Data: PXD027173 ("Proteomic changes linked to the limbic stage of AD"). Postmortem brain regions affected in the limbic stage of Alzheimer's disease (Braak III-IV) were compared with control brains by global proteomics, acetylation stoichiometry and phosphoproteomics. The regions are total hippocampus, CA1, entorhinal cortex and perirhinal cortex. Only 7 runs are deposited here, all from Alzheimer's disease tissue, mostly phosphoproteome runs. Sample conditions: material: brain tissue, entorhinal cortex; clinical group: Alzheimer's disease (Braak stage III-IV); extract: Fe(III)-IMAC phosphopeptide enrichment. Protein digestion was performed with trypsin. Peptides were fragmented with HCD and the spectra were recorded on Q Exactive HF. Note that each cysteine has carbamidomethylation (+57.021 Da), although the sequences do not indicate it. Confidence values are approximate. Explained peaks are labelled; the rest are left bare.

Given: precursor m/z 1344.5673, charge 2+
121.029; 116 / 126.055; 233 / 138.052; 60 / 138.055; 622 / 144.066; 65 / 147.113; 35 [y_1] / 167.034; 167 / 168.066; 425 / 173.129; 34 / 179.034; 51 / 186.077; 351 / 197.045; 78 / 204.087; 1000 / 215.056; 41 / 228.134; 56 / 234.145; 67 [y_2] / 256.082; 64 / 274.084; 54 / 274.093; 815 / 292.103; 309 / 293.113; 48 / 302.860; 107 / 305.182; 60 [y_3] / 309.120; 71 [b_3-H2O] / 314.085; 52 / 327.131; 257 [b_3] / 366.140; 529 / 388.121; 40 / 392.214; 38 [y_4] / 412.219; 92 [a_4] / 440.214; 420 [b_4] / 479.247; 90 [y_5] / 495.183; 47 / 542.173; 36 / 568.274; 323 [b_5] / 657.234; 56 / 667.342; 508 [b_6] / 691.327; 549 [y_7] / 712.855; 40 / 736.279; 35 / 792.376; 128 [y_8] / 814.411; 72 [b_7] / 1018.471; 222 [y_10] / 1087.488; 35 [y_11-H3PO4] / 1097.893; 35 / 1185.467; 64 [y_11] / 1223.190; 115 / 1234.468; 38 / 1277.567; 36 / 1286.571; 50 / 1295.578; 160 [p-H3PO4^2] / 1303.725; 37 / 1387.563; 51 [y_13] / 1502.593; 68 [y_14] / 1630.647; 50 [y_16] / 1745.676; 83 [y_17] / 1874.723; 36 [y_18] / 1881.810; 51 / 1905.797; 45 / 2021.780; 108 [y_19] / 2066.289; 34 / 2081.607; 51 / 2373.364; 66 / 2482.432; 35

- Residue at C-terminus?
  The residue is lysine (K).

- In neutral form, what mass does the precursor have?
  It comes to 2687.120 Da, via (m/z − 1.00728) × 2.

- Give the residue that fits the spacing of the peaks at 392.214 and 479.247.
  Observed difference: 87.033. Matching residue: serine (S). Residue mass: 87.032.

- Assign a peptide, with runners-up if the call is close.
  (pyro)-QSQIQVFEDGADTTS(ph)PETPDSSASK, confident, 99%

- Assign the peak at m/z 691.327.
  m/z 691.327 is assigned as y_7, that is, the last 7 residues (PDSSASK), charge 1+.

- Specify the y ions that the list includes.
  y1, y2, y3, y4, y5, y7, y8, y10, y11, y13, y14, y16, y17, y18 and y19.

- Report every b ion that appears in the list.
  b3, b4, b5, b6 and b7.